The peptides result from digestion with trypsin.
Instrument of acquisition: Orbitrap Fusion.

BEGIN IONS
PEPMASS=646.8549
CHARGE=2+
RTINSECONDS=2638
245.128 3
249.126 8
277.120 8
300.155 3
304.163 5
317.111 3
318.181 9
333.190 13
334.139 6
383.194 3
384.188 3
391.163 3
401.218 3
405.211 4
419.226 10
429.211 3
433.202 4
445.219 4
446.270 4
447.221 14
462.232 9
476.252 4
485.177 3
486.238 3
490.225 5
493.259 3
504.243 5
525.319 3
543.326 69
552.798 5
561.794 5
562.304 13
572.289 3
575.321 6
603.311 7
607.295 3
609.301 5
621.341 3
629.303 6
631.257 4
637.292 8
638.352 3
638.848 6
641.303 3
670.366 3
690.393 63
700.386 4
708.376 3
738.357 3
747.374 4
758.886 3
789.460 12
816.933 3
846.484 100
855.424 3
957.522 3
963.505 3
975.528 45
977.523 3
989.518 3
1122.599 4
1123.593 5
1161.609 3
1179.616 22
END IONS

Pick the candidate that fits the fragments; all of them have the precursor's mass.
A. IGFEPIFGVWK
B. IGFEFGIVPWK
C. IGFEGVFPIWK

Which one? C, IGFEGVFPIWK. For the b and y ions, the match counts are 8 for A, 8 for B and 14 for C.

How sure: confident
Fragment assignments: 333.190 y2, 446.270 y3, 543.326 y4, 690.393 y5, 789.460 y6, 846.484 y7, 975.528 y8, 1122.599 y9, 561.794 y9^2+, 1179.616 y10, 318.181 b3, 447.221 b4, 504.243 b5, 603.311 b6, 525.319 y4-18, 957.522 y8-18, 552.798 y9-18^2+, 1161.609 y10-18, 429.211 b4-18, 486.238 b5-18, 419.226 a4, 245.128 FP internal, 304.163 GVF internal, 334.139 GFE internal, 401.218 GVFP internal